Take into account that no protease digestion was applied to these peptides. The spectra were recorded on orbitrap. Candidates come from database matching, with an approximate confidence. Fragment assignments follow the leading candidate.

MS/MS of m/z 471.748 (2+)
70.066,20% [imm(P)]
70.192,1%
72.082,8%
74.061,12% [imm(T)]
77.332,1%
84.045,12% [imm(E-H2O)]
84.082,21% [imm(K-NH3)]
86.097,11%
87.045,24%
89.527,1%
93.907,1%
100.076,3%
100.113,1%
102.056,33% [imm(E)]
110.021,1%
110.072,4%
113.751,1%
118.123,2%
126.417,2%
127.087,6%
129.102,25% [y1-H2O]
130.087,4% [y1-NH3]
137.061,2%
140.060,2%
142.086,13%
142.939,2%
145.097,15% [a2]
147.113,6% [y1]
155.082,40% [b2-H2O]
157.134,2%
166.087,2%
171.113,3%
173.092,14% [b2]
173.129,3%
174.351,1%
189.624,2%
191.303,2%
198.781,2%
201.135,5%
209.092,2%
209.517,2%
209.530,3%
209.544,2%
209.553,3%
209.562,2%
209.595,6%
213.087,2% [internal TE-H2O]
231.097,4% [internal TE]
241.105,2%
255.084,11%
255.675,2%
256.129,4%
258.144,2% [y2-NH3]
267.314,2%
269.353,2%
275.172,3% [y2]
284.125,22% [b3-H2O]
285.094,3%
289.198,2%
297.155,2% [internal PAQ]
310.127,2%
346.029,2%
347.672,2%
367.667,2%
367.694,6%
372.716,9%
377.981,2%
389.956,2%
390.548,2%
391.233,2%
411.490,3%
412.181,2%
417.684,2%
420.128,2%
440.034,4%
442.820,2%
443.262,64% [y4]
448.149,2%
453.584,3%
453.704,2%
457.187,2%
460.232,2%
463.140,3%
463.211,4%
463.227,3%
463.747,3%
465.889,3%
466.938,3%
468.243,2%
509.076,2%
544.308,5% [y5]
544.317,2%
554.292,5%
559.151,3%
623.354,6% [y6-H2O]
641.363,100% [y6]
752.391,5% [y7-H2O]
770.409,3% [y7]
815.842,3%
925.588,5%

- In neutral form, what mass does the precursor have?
  941.481 Da, the result of (m/z minus 1.00728) times 2.

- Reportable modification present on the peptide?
  The answer is no.

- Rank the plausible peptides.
  ATEPTPAQK (99%)

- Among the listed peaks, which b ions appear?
  b2.

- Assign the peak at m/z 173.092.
  The ion observed at m/z 173.092 is b2. It represents the first 2 residues (AT), charge 1+.

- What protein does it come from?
  B-cell CLL/lymphoma 9 protein (BCL9, O00512), residues 163 to 171.